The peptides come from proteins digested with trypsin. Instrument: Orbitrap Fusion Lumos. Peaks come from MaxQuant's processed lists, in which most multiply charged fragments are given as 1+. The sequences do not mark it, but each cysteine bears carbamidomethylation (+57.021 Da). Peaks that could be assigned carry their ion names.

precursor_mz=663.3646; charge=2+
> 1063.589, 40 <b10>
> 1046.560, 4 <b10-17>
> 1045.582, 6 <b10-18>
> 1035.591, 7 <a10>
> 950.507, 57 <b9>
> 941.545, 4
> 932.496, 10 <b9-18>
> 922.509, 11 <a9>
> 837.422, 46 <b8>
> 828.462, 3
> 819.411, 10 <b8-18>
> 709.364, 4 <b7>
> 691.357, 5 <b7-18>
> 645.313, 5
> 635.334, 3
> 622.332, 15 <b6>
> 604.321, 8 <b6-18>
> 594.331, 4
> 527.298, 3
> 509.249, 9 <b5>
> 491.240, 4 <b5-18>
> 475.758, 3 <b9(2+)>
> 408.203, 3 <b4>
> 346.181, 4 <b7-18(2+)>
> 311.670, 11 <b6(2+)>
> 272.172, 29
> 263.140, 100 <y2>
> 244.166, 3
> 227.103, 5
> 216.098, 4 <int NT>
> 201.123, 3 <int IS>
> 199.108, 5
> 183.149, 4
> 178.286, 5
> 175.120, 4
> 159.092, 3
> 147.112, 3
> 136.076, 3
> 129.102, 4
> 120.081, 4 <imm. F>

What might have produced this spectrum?
HGVNTISQIIPF (99%)